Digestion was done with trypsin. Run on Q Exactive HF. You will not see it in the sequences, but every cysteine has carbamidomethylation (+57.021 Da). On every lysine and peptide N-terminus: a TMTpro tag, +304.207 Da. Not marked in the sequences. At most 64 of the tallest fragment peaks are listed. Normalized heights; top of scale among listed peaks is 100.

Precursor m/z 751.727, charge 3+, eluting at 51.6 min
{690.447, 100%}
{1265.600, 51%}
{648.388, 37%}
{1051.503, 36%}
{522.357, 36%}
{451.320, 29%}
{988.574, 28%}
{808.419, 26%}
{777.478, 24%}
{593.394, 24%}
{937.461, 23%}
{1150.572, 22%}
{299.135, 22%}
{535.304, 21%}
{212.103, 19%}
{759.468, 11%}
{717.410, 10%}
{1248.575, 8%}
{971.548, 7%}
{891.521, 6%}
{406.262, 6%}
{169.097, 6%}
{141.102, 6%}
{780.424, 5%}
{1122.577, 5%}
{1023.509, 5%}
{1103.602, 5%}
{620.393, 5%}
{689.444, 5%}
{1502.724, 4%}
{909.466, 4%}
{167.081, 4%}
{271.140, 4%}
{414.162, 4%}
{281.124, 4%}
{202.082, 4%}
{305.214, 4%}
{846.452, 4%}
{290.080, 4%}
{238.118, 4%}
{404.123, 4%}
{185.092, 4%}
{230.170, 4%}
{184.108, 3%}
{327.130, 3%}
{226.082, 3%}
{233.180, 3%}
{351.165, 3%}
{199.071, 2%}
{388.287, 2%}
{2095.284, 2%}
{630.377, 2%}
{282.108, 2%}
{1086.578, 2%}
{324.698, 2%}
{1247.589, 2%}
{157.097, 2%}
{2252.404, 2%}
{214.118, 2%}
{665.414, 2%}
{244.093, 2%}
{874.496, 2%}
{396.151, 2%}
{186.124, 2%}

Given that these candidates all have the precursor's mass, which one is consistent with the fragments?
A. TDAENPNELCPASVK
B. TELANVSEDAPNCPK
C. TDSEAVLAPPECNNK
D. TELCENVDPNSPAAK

D, that is, TELCENVDPNSPAAK.

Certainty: firm
Labelled peaks:
690.447,y4+
1265.600,b8+
648.388,b3+
1051.503,b6+
522.357,y2+
451.320,y1+
988.574,y7+
808.419,b4+
777.478,y5+
593.394,y3+
937.461,b5+
1150.572,b7+
299.135,int(PNS)
535.304,b2+
212.103,int(PN)
759.468,y5-H2O+
1248.575,b8-NH3+
971.548,y7-NH3+
891.521,y6+
406.262,b1+
169.097,int(PA)
141.102,int(PA-CO)
780.424,a4+
1122.577,a7+
1023.509,a6+
1103.602,y8+
620.393,a3+
909.466,a5+
167.081,int(SP-H2O)
414.162,int(DPNS)
281.124,int(PNS-H2O)
202.082,int(NS)
305.214,tag ion
290.080,int(CE)
404.123,int(CEN)
185.092,int(SP)
184.108,int(PN-CO)
327.130,int(DPN)
226.082,int(EN-H2O)
630.377,b3-H2O+
1086.578,y8-NH3+
1247.589,b8-H2O+
157.097,int(SP-CO)
214.118,int(NV)
244.093,int(EN)
874.496,y6-NH3+
186.124,int(NV-CO)